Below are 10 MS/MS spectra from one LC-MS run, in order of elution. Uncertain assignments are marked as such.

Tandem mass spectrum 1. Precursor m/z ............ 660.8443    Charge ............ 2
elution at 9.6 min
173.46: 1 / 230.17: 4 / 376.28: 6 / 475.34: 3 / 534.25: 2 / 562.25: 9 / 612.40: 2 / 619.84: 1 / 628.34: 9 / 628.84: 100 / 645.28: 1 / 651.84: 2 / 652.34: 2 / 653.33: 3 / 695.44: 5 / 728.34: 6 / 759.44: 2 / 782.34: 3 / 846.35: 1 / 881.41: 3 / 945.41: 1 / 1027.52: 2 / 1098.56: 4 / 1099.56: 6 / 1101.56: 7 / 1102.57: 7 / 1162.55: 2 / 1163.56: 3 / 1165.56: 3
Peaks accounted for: y1 (376.28) | y2 (475.34) | y3 (612.40) | y4 (759.44) | b3 (562.25) | b5 (846.35) | b6 (945.41) | y4-CH4SO (695.44) | b4-CH4SO (645.28) | b5-CH4SO (782.34) | b6-CH4SO (881.41) | a3 (534.25) | prec-CH4SO^2 (628.84) | prec-H2O^2 (651.84) | whole tag (230.17) | prec-H2O^2+i (652.34)
Matches:
1. [TMT6plex]-GC[Carbamidomethyl]DM[Oxidation]HVK[TMT6plex] (0.90)

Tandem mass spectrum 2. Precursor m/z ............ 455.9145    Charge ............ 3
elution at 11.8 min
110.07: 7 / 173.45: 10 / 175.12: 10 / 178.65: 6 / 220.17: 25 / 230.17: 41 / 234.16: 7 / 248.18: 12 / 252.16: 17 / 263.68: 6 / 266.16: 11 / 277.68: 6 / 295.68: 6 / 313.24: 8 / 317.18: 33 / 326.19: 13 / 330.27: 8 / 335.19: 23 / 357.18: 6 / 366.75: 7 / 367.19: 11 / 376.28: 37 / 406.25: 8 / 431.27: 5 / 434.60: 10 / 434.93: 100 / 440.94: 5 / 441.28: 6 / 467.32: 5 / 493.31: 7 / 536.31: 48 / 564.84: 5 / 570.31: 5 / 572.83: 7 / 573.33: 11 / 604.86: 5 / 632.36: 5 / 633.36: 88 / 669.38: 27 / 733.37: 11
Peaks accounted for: y1 (376.28) | y3 (633.36) | y3^2 (317.18) | b4 (733.37) | b4-CH4SO (669.38) | internal LQD (357.18) | whole tag (230.17)
Matches:
1. [TMT6plex]-M[Oxidation]LQDC[Carbamidomethyl]PK[TMT6plex] (0.45)
2. [TMT6plex]-M[Oxidation]LQDPC[Carbamidomethyl]K[TMT6plex] (0.15)
3. anything else (0.40)
Two adjacent residues could be the other way round.

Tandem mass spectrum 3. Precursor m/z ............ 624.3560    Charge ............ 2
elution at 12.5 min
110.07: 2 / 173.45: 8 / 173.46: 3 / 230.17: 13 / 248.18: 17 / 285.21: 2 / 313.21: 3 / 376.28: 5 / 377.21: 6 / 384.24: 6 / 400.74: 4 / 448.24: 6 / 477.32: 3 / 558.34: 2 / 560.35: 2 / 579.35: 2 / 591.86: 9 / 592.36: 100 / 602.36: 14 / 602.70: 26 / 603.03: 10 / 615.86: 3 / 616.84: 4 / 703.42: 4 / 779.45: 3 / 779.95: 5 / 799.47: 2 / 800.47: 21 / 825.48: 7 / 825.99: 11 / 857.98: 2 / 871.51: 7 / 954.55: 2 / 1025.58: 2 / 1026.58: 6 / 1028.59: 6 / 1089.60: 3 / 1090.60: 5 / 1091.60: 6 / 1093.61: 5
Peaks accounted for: y1 (376.28) | y2 (477.32) | y4 (703.42) | y5 (800.47) | y5^2 (400.74) | y6 (871.51) | b1 (377.21) | b2 (448.24) | b2-CH4SO (384.24) | prec-CH4SO^2 (592.36) | whole tag (230.17)
Matches:
1. [TMT6plex]-M[Oxidation]APPETK[TMT6plex] (0.99)

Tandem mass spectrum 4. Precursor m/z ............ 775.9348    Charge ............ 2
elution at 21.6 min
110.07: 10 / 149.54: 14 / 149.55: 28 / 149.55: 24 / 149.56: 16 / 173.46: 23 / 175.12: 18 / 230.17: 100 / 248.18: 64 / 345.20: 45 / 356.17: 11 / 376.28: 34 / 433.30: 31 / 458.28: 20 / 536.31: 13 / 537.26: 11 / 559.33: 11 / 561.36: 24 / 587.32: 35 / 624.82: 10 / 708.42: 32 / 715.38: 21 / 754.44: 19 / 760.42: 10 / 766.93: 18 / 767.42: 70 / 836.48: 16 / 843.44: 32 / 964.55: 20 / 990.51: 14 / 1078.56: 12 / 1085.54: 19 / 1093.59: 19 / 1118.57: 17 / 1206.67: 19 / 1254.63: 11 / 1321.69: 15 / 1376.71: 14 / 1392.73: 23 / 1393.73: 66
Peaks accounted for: y1 (376.28) | y2 (433.30) | y3 (561.36) | y4 (708.42) | y5 (836.48) | y6 (964.55) | y7 (1093.59) | y8 (1206.67) | b1 (345.20) | b2 (458.28) | b3 (587.32) | b4 (715.38) | b5 (843.44) | b6 (990.51) | b7 (1118.57) | a3 (559.33) | prec-H2O^2 (766.93) | prec-NH3^2 (767.42) | whole tag (230.17)
Matches:
1. [TMT6plex]-DIEQQFQGK[TMT6plex] (0.99)

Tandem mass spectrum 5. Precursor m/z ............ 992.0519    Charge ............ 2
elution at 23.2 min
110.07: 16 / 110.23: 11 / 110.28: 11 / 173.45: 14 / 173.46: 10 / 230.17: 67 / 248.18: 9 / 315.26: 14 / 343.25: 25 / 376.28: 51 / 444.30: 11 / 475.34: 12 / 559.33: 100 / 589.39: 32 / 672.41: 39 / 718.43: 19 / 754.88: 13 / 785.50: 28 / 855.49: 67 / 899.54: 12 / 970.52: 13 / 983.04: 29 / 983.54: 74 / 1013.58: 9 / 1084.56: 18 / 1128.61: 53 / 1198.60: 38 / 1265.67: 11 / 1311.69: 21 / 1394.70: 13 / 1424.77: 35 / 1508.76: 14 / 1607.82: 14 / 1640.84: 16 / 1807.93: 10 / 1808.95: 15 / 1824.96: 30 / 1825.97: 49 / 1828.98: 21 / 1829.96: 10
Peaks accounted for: y1 (376.28) | y2 (475.34) | y3 (589.39) | y4 (718.43) | y5 (855.49) | y6 (970.52) | y7 (1084.56) | y8 (1198.60) | y9 (1311.69) | y10 (1424.77) | y12 (1640.84) | b1 (343.25) | b2 (444.30) | b3 (559.33) | b4 (672.41) | b5 (785.50) | b6 (899.54) | b7 (1013.58) | b8 (1128.61) | b9 (1265.67) | b10 (1394.70) | b11 (1508.76) | b11^2 (754.88) | b12 (1607.82) | a1 (315.26) | prec-H2O^2 (983.04) | prec-NH3^2 (983.54) | H immonium (110.07) | whole tag (230.17)
Matches:
1. [TMT6plex]-LTDIINNDHENVK[TMT6plex] (0.99)

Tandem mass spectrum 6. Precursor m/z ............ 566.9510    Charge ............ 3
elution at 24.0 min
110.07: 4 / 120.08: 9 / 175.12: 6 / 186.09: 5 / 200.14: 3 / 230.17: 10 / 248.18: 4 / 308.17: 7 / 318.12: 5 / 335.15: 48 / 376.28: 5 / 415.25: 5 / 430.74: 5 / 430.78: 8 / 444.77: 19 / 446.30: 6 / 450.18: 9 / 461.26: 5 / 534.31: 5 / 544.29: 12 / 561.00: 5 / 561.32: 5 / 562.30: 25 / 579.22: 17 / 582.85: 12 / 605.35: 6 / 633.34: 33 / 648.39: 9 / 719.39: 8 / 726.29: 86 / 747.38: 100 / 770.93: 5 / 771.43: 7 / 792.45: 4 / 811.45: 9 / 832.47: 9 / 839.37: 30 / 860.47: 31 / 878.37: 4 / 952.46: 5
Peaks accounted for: y1 (175.12) | y2 (335.15) | y3 (450.18) | y4 (579.22) | y5 (726.29) | y6 (839.37) | y7 (952.46) | b3 (461.26) | b4 (562.30) | b5 (633.34) | b6 (747.38) | b7 (860.47) | y2-NH3 (318.12) | b4-H2O (544.29) | a4 (534.31) | a5 (605.35) | a6 (719.39) | a7 (832.47) | internal AN (186.09) | F immonium (120.08) | whole tag (230.17)
Matches:
1. [TMT6plex]-GSSTANLIFEDC[Carbamidomethyl]R (0.99)

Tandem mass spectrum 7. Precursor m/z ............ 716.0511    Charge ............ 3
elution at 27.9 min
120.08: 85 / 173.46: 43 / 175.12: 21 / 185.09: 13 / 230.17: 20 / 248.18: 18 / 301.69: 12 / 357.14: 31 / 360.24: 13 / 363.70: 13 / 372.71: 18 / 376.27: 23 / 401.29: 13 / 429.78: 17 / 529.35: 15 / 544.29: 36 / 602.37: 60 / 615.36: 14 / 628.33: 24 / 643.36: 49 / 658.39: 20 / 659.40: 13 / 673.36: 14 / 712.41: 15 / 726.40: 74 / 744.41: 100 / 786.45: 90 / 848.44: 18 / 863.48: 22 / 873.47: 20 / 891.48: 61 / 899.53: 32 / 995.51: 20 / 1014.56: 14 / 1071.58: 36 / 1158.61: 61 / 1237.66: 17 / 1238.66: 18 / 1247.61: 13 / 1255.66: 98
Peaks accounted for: y1 (175.12) | y3 (401.29) | y4 (529.35) | y5 (658.39) | y6 (786.45) | y7 (899.53) | y8 (1014.56) | y9 (1071.58) | y10 (1158.61) | y11 (1255.66) | y11^2 (628.33) | b3 (544.29) | b4 (643.36) | b5 (744.41) | b6 (891.48) | b10 (1247.61) | y11-H2O (1237.66) | b5-H2O (726.40) | b6-H2O (873.47) | a4 (615.36) | a6 (863.48) | internal PS (185.09) | internal PSGD (357.14) | F immonium (120.08) | whole tag (230.17) | y11-H2O+i (1238.66)
Matches:
1. [TMT6plex]-EQGVTFPSGDIQEQLIR (0.99)

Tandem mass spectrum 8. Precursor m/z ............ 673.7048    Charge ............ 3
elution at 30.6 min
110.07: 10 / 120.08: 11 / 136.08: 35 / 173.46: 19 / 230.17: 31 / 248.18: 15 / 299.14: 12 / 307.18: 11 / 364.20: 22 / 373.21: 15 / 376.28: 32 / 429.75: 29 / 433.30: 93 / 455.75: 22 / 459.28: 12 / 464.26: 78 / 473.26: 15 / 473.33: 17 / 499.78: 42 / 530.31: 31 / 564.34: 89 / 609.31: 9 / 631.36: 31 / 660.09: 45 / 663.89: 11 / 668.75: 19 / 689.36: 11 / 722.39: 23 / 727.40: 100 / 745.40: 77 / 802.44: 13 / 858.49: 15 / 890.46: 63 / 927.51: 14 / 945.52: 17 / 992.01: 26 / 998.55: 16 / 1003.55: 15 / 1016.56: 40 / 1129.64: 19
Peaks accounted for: y1 (376.28) | y2 (433.30) | y3 (564.34) | y4 (727.40) | y4^2 (364.20) | y5 (890.46) | y6 (1003.55) | b3 (459.28) | b4 (530.31) | b5 (631.36) | b6 (745.40) | b7 (858.49) | b8 (945.52) | b9 (1016.56) | b10 (1129.64) | b8-H2O (927.51) | b9-H2O (998.55) | Y immonium (136.08) | whole tag (230.17)
Matches:
1. [TMT6plex]-SAAATNLSALYYMGK[TMT6plex] (0.99)

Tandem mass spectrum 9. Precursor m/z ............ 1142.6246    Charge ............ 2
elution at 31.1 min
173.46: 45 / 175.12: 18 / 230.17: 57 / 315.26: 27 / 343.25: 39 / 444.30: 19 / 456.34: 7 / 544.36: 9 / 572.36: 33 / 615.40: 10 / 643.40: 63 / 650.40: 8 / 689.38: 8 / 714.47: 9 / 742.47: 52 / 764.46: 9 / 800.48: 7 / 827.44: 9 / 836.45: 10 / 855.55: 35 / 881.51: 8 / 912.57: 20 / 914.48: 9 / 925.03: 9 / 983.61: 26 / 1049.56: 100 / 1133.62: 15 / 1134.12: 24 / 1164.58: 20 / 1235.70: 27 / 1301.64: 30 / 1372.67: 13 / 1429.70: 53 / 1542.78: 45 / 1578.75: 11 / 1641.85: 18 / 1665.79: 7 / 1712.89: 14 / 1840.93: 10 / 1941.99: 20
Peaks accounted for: y1 (175.12) | y6 (689.38) | y7 (836.45) | y10 (1049.56) | y11 (1164.58) | y12 (1301.64) | y13 (1372.67) | y14 (1429.70) | y15 (1542.78) | y16 (1641.85) | y17 (1712.89) | y18 (1840.93) | y19 (1941.99) | b1 (343.25) | b2 (444.30) | b3 (572.36) | b4 (643.40) | b5 (742.47) | b6 (855.55) | b7 (912.57) | b8 (983.61) | b10 (1235.70) | a1 (315.26) | a3 (544.36) | a4 (615.40) | a5 (714.47) | prec-H2O^2 (1133.62) | prec-NH3^2 (1134.12) | whole tag (230.17)
Matches:
1. [TMT6plex]-ITQAVLGAHDGGVFGLC[Carbamidomethyl]ALR (0.99)

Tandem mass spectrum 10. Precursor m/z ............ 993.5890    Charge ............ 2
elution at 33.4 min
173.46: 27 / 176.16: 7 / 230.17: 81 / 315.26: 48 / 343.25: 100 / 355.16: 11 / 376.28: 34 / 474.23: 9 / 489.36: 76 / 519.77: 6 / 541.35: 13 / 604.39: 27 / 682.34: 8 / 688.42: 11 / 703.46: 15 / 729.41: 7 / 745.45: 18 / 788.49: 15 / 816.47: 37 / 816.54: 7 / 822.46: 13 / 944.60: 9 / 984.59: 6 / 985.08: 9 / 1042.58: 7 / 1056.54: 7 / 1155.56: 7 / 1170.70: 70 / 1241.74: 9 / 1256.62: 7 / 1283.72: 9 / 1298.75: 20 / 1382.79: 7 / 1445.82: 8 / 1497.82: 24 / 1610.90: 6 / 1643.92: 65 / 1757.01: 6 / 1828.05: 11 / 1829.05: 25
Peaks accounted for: y1 (376.28) | y2 (489.36) | y3 (604.39) | y4 (703.46) | y5 (816.54) | y6 (944.60) | y8 (1170.70) | y9 (1241.74) | y10 (1298.75) | y11 (1445.82) | y13 (1643.92) | y13^2 (822.46) | b1 (343.25) | b3 (541.35) | b4 (688.42) | b5 (745.45) | b6 (816.47) | b8 (1042.58) | b10 (1283.72) | b11 (1382.79) | b12 (1497.82) | b13 (1610.90) | a1 (315.26) | a6 (788.49) | prec-H2O^2 (984.59) | prec-NH3^2 (985.08) | internal PEQ (355.16) | internal PTFGA (474.23) | internal PEQLVD (682.34) | whole tag (230.17)
Matches:
1. [TMT6plex]-LPTFGAPEQLVDLK[TMT6plex] (0.99)

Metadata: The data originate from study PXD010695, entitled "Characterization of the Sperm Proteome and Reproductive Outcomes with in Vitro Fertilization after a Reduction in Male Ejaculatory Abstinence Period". The specimen is from Homo sapiens. The sample: material: sperm from semen; clinical group: normal. Peptides were generated by digestion with trypsin. Setup: Orbitrap Fusion, HCD.